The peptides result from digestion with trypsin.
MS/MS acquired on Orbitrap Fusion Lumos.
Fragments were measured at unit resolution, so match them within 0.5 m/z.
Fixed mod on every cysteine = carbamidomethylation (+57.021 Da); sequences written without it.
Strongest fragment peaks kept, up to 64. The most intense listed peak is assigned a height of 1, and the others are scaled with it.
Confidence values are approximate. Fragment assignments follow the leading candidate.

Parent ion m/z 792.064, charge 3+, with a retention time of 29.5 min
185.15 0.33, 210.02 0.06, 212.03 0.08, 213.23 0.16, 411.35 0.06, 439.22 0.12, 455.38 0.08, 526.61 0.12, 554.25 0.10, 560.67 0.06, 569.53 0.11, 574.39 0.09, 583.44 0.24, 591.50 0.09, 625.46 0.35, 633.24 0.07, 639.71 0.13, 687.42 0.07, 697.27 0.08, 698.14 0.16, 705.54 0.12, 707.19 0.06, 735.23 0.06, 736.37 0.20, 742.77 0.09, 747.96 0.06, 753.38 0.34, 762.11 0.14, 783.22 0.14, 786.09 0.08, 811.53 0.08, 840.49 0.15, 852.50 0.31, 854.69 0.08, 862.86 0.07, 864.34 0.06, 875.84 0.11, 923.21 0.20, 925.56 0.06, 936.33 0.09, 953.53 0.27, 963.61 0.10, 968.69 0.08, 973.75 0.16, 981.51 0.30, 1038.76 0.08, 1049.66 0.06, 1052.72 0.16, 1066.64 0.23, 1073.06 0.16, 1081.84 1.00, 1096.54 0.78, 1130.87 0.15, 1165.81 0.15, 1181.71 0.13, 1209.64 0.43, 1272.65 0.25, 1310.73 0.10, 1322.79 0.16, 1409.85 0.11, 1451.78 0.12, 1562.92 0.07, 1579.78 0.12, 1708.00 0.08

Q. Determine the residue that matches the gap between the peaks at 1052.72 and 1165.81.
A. A difference of 113.09 is observed; it matches leucine or isoleucine (L/I), residue mass 113.08.

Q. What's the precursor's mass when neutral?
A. 2373.170 Da. Working: subtract the proton mass 1.00728 from the m/z, then multiply by 3.

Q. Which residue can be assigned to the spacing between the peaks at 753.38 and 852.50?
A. The residue matching the gap of 99.12 is valine (V), residue mass 99.07.

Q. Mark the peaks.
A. 439.22: y3, 554.25: y4, 625.46: y5, 753.38: y6, 852.50: y7, 981.51: y8, 1096.54: y9, 1209.64: y10, 1322.79: y11, 1451.78: y12, 1579.78: y13, 1708.00: y14, 854.69: y14(2+), 923.21: y15(2+), 973.75: y16(2+), 1081.84: y18(2+), 213.23: b2, 1052.72: b9, 1165.81: b10, 583.44: b10(2+), 697.27: b12(2+), 762.11: b13(2+), 811.53: b14(2+), 875.84: b15(2+), 968.69: b17(2+), 736.37: y6-NH3, 963.61: y8-H2O, 1562.92: y13-NH3, 411.35: b4-H2O, 574.39: b10-H2O(2+), 185.15: a2, 786.09: precursor-H2O(3+)

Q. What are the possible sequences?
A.
* LVSETHKQELLDEVQADYEK (very strong, 99%)

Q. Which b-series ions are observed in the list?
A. b2, b9, b10, b12, b13, b14, b15 and b17.

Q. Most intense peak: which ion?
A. The ion y18(2+) accounts for m/z 1081.84: the last 18 residues (SETHKQELLDEVQADYEK), charge 2+.